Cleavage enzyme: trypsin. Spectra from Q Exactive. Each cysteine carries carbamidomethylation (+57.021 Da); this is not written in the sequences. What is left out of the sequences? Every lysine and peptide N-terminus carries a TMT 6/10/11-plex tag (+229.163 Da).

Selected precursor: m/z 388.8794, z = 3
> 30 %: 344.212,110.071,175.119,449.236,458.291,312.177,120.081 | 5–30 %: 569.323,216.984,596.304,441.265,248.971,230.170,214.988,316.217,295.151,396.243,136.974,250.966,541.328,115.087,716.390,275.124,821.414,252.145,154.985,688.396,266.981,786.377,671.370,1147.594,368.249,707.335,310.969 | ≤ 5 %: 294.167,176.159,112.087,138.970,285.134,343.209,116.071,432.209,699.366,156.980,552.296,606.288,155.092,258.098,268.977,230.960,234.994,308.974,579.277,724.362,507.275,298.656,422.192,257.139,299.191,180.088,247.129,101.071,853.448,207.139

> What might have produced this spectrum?
1. NPQFHHR - secure

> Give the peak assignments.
[(175.12, "y1+"), (312.18, "y2+"), (449.24, "y3+"), (596.30, "y4+"), (298.66, "y4++"), (724.36, "y5+"), (821.41, "y6+"), (344.21, "b1+"), (441.27, "b2+"), (569.32, "b3+"), (716.39, "b4+"), (853.45, "b5+"), (294.17, "y2-H2O+"), (295.15, "y2-NH3+"), (432.21, "y3-NH3+"), (579.28, "y4-NH3+"), (707.34, "y5-NH3+"), (552.30, "b3-NH3+"), (699.37, "b4-NH3+"), (316.22, "a1+"), (541.33, "a3+"), (688.40, "a4+"), (247.13, "internal HH-CO"), (257.14, "internal FH-CO"), (275.12, "internal HH"), (285.13, "internal FH"), (422.19, "internal FHH"), (101.07, "Q immonium"), (110.07, "H immonium"), (112.09, "R-NH3 immonium"), (120.08, "F immonium"), (230.17, "tag ion")]

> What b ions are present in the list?
b1, b2, b3, b4 and b5.